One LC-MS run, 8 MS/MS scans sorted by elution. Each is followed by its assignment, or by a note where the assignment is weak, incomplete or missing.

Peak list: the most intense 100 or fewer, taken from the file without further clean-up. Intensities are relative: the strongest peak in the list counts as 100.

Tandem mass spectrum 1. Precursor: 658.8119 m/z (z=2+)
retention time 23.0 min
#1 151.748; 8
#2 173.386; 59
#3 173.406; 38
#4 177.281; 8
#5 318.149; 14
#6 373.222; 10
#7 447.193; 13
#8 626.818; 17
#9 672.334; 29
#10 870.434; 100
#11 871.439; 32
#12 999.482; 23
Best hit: LGM[Oxidation]EPTPSDTPR
Estimated confidence: probable, 90%
Modifications: oxidation on M3
Mass error: +1.1 ppm
Matched intensity: 68%
Species: Ferrimicrobium acidiphilum
Observed mass: 1315.609 Da
Ion assignments:
* 373.222 = y3
* 672.334 = y6
* 870.434 = y8
* 999.482 = y9
* 318.149 = b3
* 447.193 = b4
* 626.818 = parent-CH4SO(2+)
* 871.439 = y8 iso1

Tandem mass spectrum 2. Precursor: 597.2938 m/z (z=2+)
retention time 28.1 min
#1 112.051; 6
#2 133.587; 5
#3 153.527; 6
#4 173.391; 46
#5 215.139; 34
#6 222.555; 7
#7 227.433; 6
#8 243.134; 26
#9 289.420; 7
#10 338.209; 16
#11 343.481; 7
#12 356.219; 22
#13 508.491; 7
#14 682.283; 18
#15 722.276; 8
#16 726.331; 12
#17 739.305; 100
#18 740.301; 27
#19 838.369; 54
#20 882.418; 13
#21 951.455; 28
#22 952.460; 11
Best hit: EILVGPAHEND
Estimated confidence: probable, 90%
Modifications: none
Mass error: +0.5 ppm
Matched intensity: 74%
Species: Ferrimicrobium acidiphilum
Observed mass: 1192.573 Da
Ion assignments:
* 682.283 = y6
* 739.305 = y7
* 838.369 = y8
* 951.455 = y9
* 243.134 = b2
* 356.219 = b3
* 722.276 = y7-NH3
* 338.209 = b3-H2O
* 215.139 = a2
* 740.301 = y7 iso1
* 952.460 = y9 iso1

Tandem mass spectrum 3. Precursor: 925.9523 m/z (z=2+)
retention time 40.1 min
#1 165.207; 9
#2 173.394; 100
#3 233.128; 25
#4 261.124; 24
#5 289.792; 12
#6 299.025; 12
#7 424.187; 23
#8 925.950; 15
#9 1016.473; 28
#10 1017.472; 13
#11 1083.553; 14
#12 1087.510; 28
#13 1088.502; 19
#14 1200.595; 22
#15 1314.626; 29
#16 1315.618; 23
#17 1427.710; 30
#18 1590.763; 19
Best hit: PYYLNLANEYSYNVK
Estimated confidence: probable, 90%
Modifications: none
Mass error: +0.7 ppm
Matched intensity: 63%
Species: Ferrimicrobium acidiphilum
Observed mass: 1849.890 Da
Ion assignments:
* 1016.473 = y8
* 1087.510 = y9
* 1200.595 = y10
* 1314.626 = y11
* 1427.710 = y12
* 1590.763 = y13
* 261.124 = b2
* 424.187 = b3
* 233.128 = a2
* 925.950 = parent(2+)
* 1017.472 = y8 iso1
* 1315.618 = y11 iso1

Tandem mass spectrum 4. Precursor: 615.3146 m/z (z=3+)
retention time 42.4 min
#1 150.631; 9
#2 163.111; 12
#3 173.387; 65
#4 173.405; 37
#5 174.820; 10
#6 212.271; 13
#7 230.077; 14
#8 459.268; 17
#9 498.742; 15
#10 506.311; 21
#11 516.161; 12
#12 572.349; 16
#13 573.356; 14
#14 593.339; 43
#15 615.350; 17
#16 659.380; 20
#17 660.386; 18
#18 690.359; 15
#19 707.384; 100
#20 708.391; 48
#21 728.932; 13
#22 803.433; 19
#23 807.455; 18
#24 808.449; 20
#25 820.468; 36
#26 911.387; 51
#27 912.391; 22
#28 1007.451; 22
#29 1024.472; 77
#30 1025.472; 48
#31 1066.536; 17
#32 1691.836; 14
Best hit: NDELSHGSALLNSFLAR
Estimated confidence: probable, 90%
Modifications: none
Mass error: -0.2 ppm
Matched intensity: 57%
Species: Ferrimicrobium acidiphilum
Observed mass: 1842.922 Da
Ion assignments:
* 506.311 = y4
* 593.339 = y5
* 707.384 = y6
* 820.468 = y7
* 230.077 = b2
* 911.387 = b9
* 1024.472 = b10
* 690.359 = y6-NH3
* 1007.451 = b10-NH3
* 708.391 = y6 iso1
* 912.391 = b9 iso1
* 1025.472 = b10 iso1

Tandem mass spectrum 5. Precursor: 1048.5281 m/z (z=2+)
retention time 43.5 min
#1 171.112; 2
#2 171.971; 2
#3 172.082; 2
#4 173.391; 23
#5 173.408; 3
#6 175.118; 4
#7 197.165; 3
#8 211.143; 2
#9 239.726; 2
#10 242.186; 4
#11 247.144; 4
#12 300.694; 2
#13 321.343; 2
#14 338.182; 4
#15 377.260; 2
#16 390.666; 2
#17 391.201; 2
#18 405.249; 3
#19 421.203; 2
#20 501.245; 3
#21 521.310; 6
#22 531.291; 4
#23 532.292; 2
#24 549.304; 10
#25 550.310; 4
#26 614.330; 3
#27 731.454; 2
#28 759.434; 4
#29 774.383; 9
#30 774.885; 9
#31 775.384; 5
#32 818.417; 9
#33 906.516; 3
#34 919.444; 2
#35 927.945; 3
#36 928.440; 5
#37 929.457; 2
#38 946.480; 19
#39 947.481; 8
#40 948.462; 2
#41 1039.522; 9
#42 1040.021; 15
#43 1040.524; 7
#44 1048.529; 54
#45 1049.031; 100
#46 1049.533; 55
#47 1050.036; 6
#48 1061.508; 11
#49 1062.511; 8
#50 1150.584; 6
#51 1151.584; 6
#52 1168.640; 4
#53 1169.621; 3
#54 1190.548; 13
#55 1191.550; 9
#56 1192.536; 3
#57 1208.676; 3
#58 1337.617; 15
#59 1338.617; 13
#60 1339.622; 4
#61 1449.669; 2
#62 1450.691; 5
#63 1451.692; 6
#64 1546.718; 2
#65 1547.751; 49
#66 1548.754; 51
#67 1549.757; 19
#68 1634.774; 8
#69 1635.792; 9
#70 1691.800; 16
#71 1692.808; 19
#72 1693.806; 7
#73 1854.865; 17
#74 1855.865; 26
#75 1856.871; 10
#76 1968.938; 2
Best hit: KIYGSPLFEDQGFLYYR
Estimated confidence: confident, 99%
Modifications: none
Mass error: +0.1 ppm
Matched intensity: 89%
Species: Ferrimicrobium acidiphilum
Observed mass: 2095.042 Da
Ion assignments:
* 175.118 = y1
* 338.182 = y2
* 501.245 = y3
* 614.330 = y4
* 818.417 = y6
* 946.480 = y7
* 1061.508 = y8
* 1190.548 = y9
* 1337.617 = y10
* 1450.691 = y11
* 1547.751 = y12
* 774.383 = y12(2+)
* 1634.774 = y13
* 1691.800 = y14
* 1854.865 = y15
* 927.945 = y15(2+)
* 242.186 = b2
* 405.249 = b3
* 549.304 = b5
* 759.434 = b7
* 906.516 = b8
* 1150.584 = b10
* 929.457 = y7-NH3
* 531.291 = b5-H2O
* 377.260 = a3
* 521.310 = a5
* 1039.522 = parent-H2O(2+)
* 1040.021 = parent-NH3(2+)
* 1048.529 = parent(2+)
* 211.143 = internal-PL
* 532.292 = b5-H2O iso1
* 550.310 = b5 iso1
* 774.885 = y12(2+) iso1
* 775.384 = y12(2+) iso2
* 928.440 = y15(2+) iso1
* 947.481 = y7 iso1
* 1040.524 = parent-NH3(2+) iso1
* 1049.031 = parent(2+) iso1
* 1049.533 = parent(2+) iso2
* 1050.036 = parent(2+) iso3
* 1062.511 = y8 iso1
* 1151.584 = b10 iso1
* 1191.550 = y9 iso1
* 1338.617 = y10 iso1
* 1339.622 = y10 iso2
* 1451.692 = y11 iso1
* 1548.754 = y12 iso1
* 1549.757 = y12 iso2
* 1692.808 = y14 iso1
* 1693.806 = y14 iso2
* 1855.865 = y15 iso1
* 1856.871 = y15 iso2

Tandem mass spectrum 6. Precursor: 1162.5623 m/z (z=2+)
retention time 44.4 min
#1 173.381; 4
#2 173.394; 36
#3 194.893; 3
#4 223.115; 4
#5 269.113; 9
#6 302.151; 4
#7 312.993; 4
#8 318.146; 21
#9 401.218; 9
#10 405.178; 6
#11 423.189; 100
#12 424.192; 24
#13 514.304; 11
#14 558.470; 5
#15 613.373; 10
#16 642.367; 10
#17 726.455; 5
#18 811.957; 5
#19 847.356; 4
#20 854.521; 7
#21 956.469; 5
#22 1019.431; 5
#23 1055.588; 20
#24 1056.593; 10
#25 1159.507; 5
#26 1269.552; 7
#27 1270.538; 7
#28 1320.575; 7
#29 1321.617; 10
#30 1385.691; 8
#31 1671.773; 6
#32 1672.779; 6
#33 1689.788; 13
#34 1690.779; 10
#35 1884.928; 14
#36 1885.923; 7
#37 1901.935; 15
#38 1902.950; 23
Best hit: VIPGFVIQGGSPTNNDFGTPGYS
Estimated confidence: probable, 90%
Modifications: none
Mass error: -0.9 ppm
Matched intensity: 68%
Species: Ferrimicrobium acidiphilum
Observed mass: 2323.110 Da
Ion assignments:
* 269.113 = y2
* 423.189 = y4
* 1269.552 = y12
* 514.304 = b5
* 613.373 = b6
* 726.455 = b7
* 854.521 = b8
* 1055.588 = b11
* 1901.935 = b19
* 405.178 = y4-H2O
* 1884.928 = b19-NH3
* 302.151 = internal-PGF
* 318.146 = internal-PGY
* 401.218 = internal-PGFV
* 642.367 = internal-PGFVIQ
* 424.192 = y4 iso1
* 1056.593 = b11 iso1
* 1885.923 = b19-NH3 iso1
* 1902.950 = b19 iso1

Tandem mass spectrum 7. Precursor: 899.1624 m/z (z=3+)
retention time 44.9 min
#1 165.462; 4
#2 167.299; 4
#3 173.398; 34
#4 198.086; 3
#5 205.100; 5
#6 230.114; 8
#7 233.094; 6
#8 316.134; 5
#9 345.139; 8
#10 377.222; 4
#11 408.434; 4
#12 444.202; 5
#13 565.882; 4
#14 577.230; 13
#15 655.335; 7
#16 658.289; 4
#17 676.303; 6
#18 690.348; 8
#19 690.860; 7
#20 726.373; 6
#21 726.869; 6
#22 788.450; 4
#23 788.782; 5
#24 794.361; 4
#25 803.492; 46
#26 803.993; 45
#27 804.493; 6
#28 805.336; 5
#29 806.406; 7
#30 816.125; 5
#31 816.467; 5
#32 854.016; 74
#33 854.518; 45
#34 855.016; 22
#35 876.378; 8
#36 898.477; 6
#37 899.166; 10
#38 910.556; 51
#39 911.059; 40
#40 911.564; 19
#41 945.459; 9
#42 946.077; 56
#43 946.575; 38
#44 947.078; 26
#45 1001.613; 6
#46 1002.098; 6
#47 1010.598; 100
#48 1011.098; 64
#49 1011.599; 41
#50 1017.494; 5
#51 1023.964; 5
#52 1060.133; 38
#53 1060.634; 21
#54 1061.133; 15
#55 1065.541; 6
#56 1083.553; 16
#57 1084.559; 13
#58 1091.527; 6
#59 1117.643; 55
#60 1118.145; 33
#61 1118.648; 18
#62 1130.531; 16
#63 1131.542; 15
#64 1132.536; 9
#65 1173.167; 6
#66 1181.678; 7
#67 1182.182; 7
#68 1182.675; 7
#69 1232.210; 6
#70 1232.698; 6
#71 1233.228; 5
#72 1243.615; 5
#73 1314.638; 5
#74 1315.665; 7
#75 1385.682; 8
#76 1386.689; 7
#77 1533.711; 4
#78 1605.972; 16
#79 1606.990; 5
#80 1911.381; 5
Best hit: MTTQDVEAITPQ[Deamidated]SLINIRPVVAAVK
Estimated confidence: possible, 45%
Alternative assignments: MTTQDVEAITPQSLIN[Deamidated]IRPVVAAVK - unlikely, 35%
Observed mass: 2694.465 Da
Ion assignments (best match):
* 1605.972 = y15
* 803.492 = y15(2+)
* 854.016 = y16(2+)
* 910.556 = y17(2+)
* 946.077 = y18(2+)
* 1010.598 = y19(2+)
* 1060.133 = y20(2+)
* 1117.643 = y21(2+)
* 1181.678 = y22(2+)
* 1232.210 = y23(2+)
* 233.094 = b2
* 577.230 = b5
* 676.303 = b6
* 805.336 = b7
* 876.378 = b8
* 1002.098 = y19-NH3(2+)
* 1173.167 = y22-NH3(2+)
* 316.134 = b3-H2O
* 658.289 = b6-H2O
* 205.100 = a2
* 899.166 = parent(3+)
* 230.114 = internal-TQ
* 345.139 = internal-TQD
* 803.993 = y15(2+) iso1
* 804.493 = y15(2+) iso2
* 854.518 = y16(2+) iso1
* 855.016 = y16(2+) iso2
* 911.059 = y17(2+) iso1
* 911.564 = y17(2+) iso2
* 946.575 = y18(2+) iso1
* 947.078 = y18(2+) iso2
* 1011.098 = y19(2+) iso1
* 1011.599 = y19(2+) iso2
* 1060.634 = y20(2+) iso1
* 1061.133 = y20(2+) iso2
* 1118.145 = y21(2+) iso1
* 1118.648 = y21(2+) iso2
* 1182.182 = y22(2+) iso1
* 1182.675 = y22(2+) iso2

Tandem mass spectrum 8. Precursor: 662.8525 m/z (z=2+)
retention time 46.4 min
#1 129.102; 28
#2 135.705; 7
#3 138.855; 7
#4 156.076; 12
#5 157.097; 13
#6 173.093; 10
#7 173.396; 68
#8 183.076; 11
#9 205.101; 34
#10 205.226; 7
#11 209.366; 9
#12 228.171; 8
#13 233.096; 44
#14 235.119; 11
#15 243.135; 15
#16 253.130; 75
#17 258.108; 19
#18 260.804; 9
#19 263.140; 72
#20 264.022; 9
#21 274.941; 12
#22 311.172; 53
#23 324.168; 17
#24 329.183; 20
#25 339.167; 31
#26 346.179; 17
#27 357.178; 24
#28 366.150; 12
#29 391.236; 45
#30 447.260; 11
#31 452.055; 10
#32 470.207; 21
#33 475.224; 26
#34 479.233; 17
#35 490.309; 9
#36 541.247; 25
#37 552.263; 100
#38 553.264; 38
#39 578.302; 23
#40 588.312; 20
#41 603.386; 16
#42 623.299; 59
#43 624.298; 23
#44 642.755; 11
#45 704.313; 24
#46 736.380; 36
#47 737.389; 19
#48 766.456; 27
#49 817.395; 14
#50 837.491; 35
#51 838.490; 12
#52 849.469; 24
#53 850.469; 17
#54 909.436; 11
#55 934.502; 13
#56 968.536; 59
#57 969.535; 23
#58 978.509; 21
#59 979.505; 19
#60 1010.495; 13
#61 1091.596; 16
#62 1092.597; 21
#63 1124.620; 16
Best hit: EAGVMAYLVKPF
Estimated confidence: confident, 99%
Modifications: none
Mass error: +0.6 ppm
Matched intensity: 36%
Species: Ferrimicrobium acidiphilum
Observed mass: 1323.690 Da
Ion assignments:
* 263.140 = y2
* 391.236 = y3
* 490.309 = y4
* 603.386 = y5
* 766.456 = y6
* 837.491 = y7
* 968.536 = y8
* 1124.620 = y10
* 258.108 = b3
* 357.178 = b4
* 183.076 = b2-H2O
* 339.167 = b4-H2O
* 470.207 = b5-H2O
* 541.247 = b6-H2O
* 704.313 = b7-H2O
* 817.395 = b8-H2O
* 173.093 = a2
* 329.183 = a4
* 366.150 = internal-MAY
* 447.260 = internal-AYLV
* 479.233 = internal-MAYL
* 838.490 = y7 iso1
* 969.535 = y8 iso1

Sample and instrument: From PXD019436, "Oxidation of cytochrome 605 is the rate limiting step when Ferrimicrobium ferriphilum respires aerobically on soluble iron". The sample was prepared from Ferrimicrobium acidiphilum DSM 19497. Sample details: run type: fraction series; strain: DSM 19497; material: cells; fraction: basic reverse phase fraction 02. Digest: trypsin. Peptides were fragmented with HCD and the spectra were recorded on Orbitrap Fusion.